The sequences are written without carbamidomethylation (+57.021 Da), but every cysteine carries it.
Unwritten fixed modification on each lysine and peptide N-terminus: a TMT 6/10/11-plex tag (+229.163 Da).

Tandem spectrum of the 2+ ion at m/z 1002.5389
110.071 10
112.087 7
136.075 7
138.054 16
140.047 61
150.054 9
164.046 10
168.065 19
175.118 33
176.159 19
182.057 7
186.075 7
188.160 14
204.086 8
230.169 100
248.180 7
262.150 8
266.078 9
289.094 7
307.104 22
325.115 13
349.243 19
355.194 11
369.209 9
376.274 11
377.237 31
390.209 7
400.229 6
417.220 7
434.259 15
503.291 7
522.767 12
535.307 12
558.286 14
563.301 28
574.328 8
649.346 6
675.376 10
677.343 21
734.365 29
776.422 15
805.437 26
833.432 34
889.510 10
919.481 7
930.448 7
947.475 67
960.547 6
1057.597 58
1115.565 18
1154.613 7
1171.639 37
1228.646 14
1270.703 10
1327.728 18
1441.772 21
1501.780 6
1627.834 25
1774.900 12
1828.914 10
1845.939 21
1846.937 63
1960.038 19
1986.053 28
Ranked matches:
* FGENGVNPALTTALQSR: 99%
Monoisotopic mass: 2003.0639 Da | Share of listed intensity explained: 61% | Bonds covered: 16 of 16 | Protein match: Dystroglycan 1 (NEMVEDRAFT_v1g244701, A7SEJ5) | Observed mass: 2003.063 Da
Peak identities: 230.169 whole tag, 947.475 b7, 1057.597 y10, 1171.639 y11, 833.432 b6, 175.118 y1, 377.237 b1, 734.365 b5, 563.301 b3, 805.437 a6, 1627.834 y16, 677.343 b4, 1441.772 y14, 349.243 a1, 1327.728 y13, 1115.565 b9, 776.422 y7, 434.259 b2, 1228.646 b10, 535.307 a3, 889.510 y8, 675.376 y6, 1270.703 y12, 574.328 y5, 262.150 y2, 503.291 y4, 919.481 a7, 1154.613 y11-17, 930.448 b7-17, 390.209 y3, 112.087 imm R-17, 649.346 a4, 960.547 y9, 1501.780 b13

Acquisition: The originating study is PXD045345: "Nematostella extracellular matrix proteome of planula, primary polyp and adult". Origin (species): Nematostella vectensis. Sample conditions: material: decellularized mesoglea (extracellular matrix). Protease used: trypsin. These spectra were measured on Q Exactive.